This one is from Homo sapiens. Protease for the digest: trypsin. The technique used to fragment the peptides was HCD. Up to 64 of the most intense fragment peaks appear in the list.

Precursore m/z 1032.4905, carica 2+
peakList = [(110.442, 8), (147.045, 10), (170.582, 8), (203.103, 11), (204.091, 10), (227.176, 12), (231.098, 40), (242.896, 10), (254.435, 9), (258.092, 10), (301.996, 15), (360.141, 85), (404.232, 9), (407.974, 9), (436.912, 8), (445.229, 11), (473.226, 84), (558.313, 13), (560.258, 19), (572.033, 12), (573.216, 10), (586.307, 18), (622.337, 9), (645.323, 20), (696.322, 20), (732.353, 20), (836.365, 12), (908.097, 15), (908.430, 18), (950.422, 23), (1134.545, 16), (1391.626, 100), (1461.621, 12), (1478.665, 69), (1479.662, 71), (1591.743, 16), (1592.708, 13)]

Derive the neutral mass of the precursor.
It comes to 2062.966 Da, via (m/z − 1.00728) × 2.

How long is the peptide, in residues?
A total of 19 residues.

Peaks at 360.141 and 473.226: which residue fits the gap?
The difference is 113.085, which corresponds to leucine or isoleucine (L/I), residue mass 113.084.

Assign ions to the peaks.
y6 = 645.32; y7 +S = 732.35; y9 +SM = 950.42; y11 +AL = 1134.55; y13 +PC(+57.02) = 1391.63; y13 2+ = 696.32; y14 +S = 1478.67; y15 +I = 1591.74; b2 +TE = 231.10; b3 +E = 360.14; b4 +L = 473.23; b5 +I = 586.31; y14-NH3 = 1461.62; y17-H2O 2+ = 908.43; a2 = 203.10; a4 = 445.23; a5 = 558.31; LI internal = 227.18; PC(+57.02) internal = 258.09; y14 isotope = 1479.66

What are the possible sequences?
TEELISPC(+57.02)ALSMSTGPENK
Confidence: near certain